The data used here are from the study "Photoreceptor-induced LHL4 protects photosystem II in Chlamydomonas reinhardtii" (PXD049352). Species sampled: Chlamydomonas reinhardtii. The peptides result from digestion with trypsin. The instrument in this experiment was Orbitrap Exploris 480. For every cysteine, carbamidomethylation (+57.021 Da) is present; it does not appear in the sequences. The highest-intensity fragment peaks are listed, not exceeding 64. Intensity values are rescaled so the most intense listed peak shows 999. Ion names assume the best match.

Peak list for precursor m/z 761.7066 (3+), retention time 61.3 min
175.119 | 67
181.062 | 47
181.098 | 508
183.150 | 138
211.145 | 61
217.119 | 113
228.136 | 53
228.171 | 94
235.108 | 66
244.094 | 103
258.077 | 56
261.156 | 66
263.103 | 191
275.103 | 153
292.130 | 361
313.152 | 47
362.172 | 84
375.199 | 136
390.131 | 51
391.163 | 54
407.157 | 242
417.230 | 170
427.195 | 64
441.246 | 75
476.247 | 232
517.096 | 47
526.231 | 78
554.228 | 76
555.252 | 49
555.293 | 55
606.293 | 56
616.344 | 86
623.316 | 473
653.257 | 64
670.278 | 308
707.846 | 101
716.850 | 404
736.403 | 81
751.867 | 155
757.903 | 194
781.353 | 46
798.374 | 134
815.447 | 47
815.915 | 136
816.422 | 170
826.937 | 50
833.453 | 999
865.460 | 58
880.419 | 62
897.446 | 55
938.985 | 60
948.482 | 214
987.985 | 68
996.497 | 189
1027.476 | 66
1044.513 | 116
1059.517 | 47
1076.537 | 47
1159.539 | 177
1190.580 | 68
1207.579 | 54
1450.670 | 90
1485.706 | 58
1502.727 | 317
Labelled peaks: y2 261.156 | y3 375.199 | y4 476.247 | y5 623.316 | y6 736.403 | y7 833.453 | y7++ 417.230 | y8 948.482 | y9 1076.537 | y10 1190.580 | y14 1502.727 | y14++ 751.867 | y15++ 815.915 | y17++ 938.985 | y18++ 996.497 | b2 292.130 | b3 407.157 | b4 554.228 | b11 1207.579 | b13 1450.670 | y5-NH3 606.293 | y7-H2O 815.447 | y7-NH3 816.422 | y9-NH3 1059.517 | y14-NH3 1485.706 | y18-NH3++ 987.985 | b2-NH3 275.103 | b3-NH3 390.131 | a4 526.231 | internal PI-CO 183.150 | internal PI 211.145 | internal VK 228.171 | internal DF-CO 235.108 | internal QD 244.094 | internal DF 263.103 | internal PGSA 313.152 | internal DFV 362.172 | internal QDF 391.163 | internal PGSAN 427.195 | internal PGSANQ 555.252
Proposed peptides:
* YQDFVKPGSANQDPIFTNNK: 0.99
Molecular formula: C102H151N27O33; Calculated mass: 2282.0968 Da; Mass error: +0.5 ppm; Matched intensity: 67%; Backbone bonds with an ion: 14 of 19; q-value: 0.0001; Measured neutral mass: 2282.098 Da; Order not shown by the fragments: Y1-Q2, P7-A10, N19-K20